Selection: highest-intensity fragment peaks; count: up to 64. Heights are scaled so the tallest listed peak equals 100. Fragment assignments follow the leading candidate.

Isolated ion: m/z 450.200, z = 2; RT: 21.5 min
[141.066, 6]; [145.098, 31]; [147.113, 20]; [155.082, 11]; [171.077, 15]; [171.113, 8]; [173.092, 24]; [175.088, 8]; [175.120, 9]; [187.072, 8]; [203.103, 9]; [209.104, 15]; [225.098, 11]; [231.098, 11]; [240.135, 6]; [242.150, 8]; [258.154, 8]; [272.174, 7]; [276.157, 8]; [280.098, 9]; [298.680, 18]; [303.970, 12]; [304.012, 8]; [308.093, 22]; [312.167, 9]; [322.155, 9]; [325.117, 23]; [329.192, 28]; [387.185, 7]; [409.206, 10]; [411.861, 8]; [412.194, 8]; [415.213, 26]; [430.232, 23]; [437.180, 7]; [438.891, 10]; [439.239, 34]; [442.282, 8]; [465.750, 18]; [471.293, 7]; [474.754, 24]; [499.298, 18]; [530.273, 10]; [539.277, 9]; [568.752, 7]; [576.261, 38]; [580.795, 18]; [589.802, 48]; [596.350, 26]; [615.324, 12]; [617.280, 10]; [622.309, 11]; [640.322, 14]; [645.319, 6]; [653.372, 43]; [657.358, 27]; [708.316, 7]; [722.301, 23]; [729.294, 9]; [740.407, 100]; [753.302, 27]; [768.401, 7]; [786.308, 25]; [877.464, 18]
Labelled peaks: b2 171.113 | y1 175.120 | y2-64 258.154 | y2 322.155 | y3 437.180 | y5 729.294 | y6 786.308
Candidates:
- LGEYDM[+15.9949]R	0.90
Modifications: oxidation on M6
Bond coverage: 5 of 6
Protein: Vitamin K-dependent protein C (PROC, P00745)
Residues: 264-270
Apparently also in the isolation window: ATTEAHSGPGIGPR (3+), giving b2 173.092 | y2 272.174 | y3 329.192 | y5 499.298 | y6 596.350 | y7 653.372 | y8 740.407 | y9 877.464

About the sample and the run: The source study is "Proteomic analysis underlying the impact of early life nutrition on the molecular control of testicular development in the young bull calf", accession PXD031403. The sample originates from Bos taurus. Sample conditions: material: testes parenchyma. Cleaved with trypsin. Fragmentation by HCD; spectra measured on Q Exactive.